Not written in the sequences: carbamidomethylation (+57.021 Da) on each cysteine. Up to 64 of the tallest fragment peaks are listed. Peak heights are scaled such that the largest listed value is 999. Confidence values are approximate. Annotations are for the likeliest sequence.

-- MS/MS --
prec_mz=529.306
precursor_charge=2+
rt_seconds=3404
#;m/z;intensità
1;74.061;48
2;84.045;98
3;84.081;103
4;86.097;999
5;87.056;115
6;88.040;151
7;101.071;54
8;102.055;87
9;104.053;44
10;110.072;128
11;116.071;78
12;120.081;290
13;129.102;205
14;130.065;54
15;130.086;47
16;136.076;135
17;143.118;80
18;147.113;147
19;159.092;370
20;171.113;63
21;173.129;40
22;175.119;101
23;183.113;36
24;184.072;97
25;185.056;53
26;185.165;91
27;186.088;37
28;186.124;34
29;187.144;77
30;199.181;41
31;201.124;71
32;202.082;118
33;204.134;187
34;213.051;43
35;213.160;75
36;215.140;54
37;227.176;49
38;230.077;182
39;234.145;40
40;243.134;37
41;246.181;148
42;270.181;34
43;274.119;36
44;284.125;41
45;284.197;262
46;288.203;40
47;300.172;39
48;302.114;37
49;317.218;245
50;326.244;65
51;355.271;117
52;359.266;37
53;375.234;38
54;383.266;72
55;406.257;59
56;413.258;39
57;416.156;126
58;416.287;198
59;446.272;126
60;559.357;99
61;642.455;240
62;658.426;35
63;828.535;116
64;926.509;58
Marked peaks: 84.081 imm. K-NH3, 86.097 imm. L/I, 87.056 a1, 88.040 imm. D, 129.102 y1-H2O, 130.086 y1-NH3, 143.118 int LG-CO, 147.113 y1, 159.092 imm. W, 171.113 int LG, 185.165 int LV-CO, 186.124 y2-H2O, 199.181 int LL-CO, 202.082 a2, 204.134 y2, 213.051 b2-NH3, 213.160 int LV, 227.176 int LL, 230.077 b2, 270.181 int VLG, 274.119 int DW-CO, 300.172 int WL, 302.114 int DW, 317.218 y3, 326.244 int LLV, 383.266 int LVLG, 406.257 y7-NH3 2+, 413.258 int WLL, 416.156 b3, 416.287 y4, 642.455 y6, 828.535 y7
Call: NDWLLVLGK
Probability: 99%
Elemental formula: C50H80N12O13; Calculated monoisotopic mass: 1056.5968 Da; Explained intensity: 62%; Bond coverage: 6 of 8; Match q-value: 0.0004; Protein match: Lytic transglycosylase domain-containing protein (H16_A0250, Q0KF19); Species: Cupriavidus necator; Observed mass: 1056.597 Da; Order taken from the database: N1-D2

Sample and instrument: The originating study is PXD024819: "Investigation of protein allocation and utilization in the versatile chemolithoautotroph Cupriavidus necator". Organism of origin: Cupriavidus necator H16. Sample conditions: strain: H16 (DSM 428); genome: GCA_000009285.2; material: whole cells; setting: chemostat steady state; medium: minimal medium, ammonium limitation (fructose carbon source); dilution rate: 0.20 per hour. Digest: trypsin. How were the spectra acquired? On Q Exactive HF, using HCD.